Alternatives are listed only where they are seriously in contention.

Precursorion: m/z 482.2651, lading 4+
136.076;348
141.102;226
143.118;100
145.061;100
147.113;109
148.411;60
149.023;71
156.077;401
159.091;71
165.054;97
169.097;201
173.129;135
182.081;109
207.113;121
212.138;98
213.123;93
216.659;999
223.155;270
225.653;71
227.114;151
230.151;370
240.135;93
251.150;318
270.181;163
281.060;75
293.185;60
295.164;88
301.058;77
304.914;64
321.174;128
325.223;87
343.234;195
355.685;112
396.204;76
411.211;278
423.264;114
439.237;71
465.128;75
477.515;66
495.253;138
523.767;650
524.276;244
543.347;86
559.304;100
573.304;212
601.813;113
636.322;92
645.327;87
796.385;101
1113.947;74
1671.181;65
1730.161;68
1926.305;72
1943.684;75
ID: HLYHRNPAGVGSITKIY
Estimated probability: 0.99
Elemental formula: C88H136N26O23 | Calculated mass: 1925.0272 Da | Precursor mass error: +2.1 ppm | Matched intensity: 38% | Protein match: 40S ribosomal protein S19a (HERILL_LOCUS10445, A0A7R8UVJ5) | Order not fixed by the main ion series: H1-L2, Y3-N6, P7-A8, I13-T14
What each peak is: [(136.076, "immonium Y"), (182.081, "y(1)"), (223.155, "a(2)"), (251.150, "b(2)"), (295.164, "y(2)"), (325.223, "ITK-H2O internal"), (343.234, "ITK internal"), (396.204, "b(3)-H2O"), (411.211, "b(6) 2+"), (423.264, "y(3)"), (495.253, "b(8) 2+"), (523.767, "b(9) 2+"), (559.304, "y(15) 3+"), (573.304, "b(10) 2+"), (601.813, "b(11) 2+"), (636.322, "b(12)-H2O 2+"), (645.327, "b(12) 2+")]

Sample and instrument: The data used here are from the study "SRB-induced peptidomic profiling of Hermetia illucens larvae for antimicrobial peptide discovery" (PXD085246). The sample was obtained from Hermetia illucens. Sample conditions: material: whole larvae; time: fifth-instar larvae, 24 h after challenge; treatment: untreated control; extract: 8 M urea lysate, ultrafiltration filtrate (peptides). No protease was used to prepare these peptides. Note that the data were acquired on Q Exactive HF-X with HCD fragmentation.